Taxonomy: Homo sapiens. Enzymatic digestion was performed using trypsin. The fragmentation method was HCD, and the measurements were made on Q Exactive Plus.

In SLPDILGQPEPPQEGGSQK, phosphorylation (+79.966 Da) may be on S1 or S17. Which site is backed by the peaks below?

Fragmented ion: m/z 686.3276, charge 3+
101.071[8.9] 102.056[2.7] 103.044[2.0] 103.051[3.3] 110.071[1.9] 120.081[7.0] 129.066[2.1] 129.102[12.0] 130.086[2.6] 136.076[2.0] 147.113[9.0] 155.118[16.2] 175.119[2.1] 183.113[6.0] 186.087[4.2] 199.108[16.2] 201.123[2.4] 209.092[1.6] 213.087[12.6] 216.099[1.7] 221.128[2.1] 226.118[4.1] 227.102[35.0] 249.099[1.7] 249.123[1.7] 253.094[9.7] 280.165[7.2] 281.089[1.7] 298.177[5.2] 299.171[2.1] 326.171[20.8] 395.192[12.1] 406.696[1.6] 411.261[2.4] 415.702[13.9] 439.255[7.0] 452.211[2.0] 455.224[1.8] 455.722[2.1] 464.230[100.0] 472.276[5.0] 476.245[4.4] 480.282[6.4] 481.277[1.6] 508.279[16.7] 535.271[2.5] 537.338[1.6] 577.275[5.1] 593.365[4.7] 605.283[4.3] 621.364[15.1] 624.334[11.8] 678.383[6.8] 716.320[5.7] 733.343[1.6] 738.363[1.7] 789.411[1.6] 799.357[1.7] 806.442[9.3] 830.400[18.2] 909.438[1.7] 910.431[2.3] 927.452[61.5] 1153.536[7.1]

S1 accounts for y9^2+ at 464.230, y8 at 830.400 and y9 at 927.452, which S17 cannot do. Modified at S1: S[+79.9663]LPDILGQPEPPQEGGSQK.

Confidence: almost certain, 99%
Labelled peaks: {"immonium Q": 101.071, "immonium E": 102.056, "y1-H2O": 129.102, "y1-NH3": 130.086, "y1": 147.113, "b2-H3PO4": 183.113, "GQ internal": 186.087, "PE-CO internal": 199.108, "PE-H2O internal": 209.092, "PD internal": 213.087, "SQ internal": 216.099, "QP internal": 226.118, "PE internal": 227.102, "a2": 253.094, "b3-H3PO4": 280.165, "b2": 281.089, "LGQ internal": 299.171, "LPD internal": 326.171, "b4-H3PO4": 395.192, "y8-H2O^2+": 406.696, "y8^2+": 415.702, "LPDI internal": 439.255, "QPEP internal": 452.211, "y9-H2O^2+": 455.224, "y9-NH3^2+": 455.722, "y9^2+": 464.230, "y5": 476.245, "b5-H3PO4": 508.279, "y11^2+": 577.275, "y6": 605.283, "b6-H3PO4": 621.364, "PDILGQ internal": 624.334, "b7-H3PO4": 678.383, "y7-NH3": 716.320, "y7": 733.343, "b8-H3PO4": 806.442, "y8": 830.400, "y9-H2O": 909.438, "y9-NH3": 910.431, "y9": 927.452, "y11": 1153.536}